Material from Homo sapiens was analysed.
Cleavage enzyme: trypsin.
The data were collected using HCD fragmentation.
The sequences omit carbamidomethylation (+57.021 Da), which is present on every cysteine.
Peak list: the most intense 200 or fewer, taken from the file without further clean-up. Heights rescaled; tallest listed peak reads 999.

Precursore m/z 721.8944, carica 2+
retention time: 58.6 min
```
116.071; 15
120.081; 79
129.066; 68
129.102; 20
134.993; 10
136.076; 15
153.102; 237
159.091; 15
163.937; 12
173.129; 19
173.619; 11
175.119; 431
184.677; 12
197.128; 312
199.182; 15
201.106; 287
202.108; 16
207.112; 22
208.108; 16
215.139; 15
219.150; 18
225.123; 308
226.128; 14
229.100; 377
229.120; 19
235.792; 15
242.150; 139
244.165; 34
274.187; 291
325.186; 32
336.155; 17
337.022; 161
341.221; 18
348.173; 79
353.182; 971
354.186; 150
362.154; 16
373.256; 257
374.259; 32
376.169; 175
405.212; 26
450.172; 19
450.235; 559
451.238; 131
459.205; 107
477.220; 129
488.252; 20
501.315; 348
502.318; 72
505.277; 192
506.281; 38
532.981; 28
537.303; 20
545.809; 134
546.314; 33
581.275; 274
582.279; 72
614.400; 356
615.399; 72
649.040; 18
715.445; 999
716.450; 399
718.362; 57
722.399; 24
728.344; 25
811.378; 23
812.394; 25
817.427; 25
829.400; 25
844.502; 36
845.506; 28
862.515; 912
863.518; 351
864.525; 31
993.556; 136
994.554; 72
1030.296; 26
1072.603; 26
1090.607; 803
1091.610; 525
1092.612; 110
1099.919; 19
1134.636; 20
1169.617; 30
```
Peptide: [Gln->pyro-Glu]-QLQPMFTLQVVR [99%]
Modified residues: cyclisation to pyroglutamate on the N-terminus; Theoretical neutral mass: 1441.7752 Da; Precursor mass error: -0.6 ppm; Bonds covered: 10 of 11; Precursor neutral mass: 1441.774 Da
Interpreted peaks: F immonium (120.081) | y(1) (175.119) | a(2) (197.128) | PM-CO internal (201.106) | PM-CO internal M+1 (202.108) | b(2)-H2O (207.112) | TL internal (215.139) | b(2) (225.123) | b(2) M+1 (226.128) | PM internal (229.100) | LQ internal (242.150) | y(2) (274.187) | a(3) (325.186) | b(3)-NH3 (336.155) | LQV internal (341.221) | b(3) (353.182) | b(3) M+1 (354.186) | y(3) (373.256) | y(3) M+1 (374.259) | PMF internal (376.169) | b(4) (450.235) | b(4) M+1 (451.238) | PMFT internal (477.220) | y(4) (501.315) | y(4) M+1 (502.318) | y(9)^2 (545.809) | y(9)^2 M+1 (546.314) | b(5) (581.275) | b(5) M+1 (582.279) | y(5) (614.400) | y(5) M+1 (615.399) | y(6) (715.445) | y(6) M+1 (716.450) | PMFTLQ internal (718.362) | b(6) (728.344) | b(7)-H2O (811.378) | y(7)-H2O (844.502) | y(7)-H2O M+1 (845.506) | y(7) (862.515) | y(7) M+1 (863.518) | y(7) M+2 (864.525) | y(8) (993.556) | y(8) M+1 (994.554) | y(9)-H2O (1072.603) | y(9) (1090.607) | y(9) M+1 (1091.610) | y(9) M+2 (1092.612)